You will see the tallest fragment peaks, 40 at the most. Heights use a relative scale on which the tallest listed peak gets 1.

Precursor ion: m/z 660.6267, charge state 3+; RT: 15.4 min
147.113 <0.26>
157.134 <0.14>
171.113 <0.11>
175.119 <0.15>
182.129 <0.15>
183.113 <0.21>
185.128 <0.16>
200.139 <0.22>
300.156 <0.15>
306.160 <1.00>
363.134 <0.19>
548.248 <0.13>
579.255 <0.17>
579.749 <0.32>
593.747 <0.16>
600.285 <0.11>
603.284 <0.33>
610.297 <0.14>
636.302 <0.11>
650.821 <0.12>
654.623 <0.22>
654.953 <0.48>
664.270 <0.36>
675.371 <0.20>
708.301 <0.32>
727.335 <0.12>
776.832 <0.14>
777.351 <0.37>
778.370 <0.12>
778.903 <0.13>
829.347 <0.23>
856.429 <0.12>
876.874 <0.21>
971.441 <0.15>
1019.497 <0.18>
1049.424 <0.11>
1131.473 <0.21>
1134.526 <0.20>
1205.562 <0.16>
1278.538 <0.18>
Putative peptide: QVEAHHFC[+57.0215]GHINEDMR [99%]
Chemical formula: C82H122N28O26S2 | Theoretical neutral mass: 1978.8526 Da | Precursor error: +2.8 ppm | Share of listed intensity explained: 56% | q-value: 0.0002 | Protein: Oil body-associated protein 1A (OBAP1A, Q9ZVY7) | Protein positions: 60-75 | Organism: Arabidopsis thaliana | Observed mass: 1978.858 Da | Stretches of unproven order: Q1-V2, E3-A4, G9-H10, N12-D14
Fragment matches: y1 at 175.119, a2 at 200.139, VEA internal at 300.156, y2 at 306.160, b5-NH3 at 548.248, b10-NH3++ at 593.747, prec-H2O+++ at 654.623, prec-NH3+++ at 654.953, y5 at 664.270, y11++ at 708.301, y12++ at 776.832, y6 at 777.351, b14-NH3++ at 829.347, y14++ at 876.874, y8 at 971.441, b9-NH3 at 1049.424, y9 at 1131.473, y10 at 1278.538

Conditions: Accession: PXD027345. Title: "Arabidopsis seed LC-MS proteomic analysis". Organism of origin: Arabidopsis thaliana. Sample conditions: strain: Columbia-0; material: germinating seeds; genotype: wild type; extract: total protein, chloroform/methanol precipitation, tryptic digest. Enzymatic digestion was performed using trypsin. Setup: Q Exactive HF, HCD.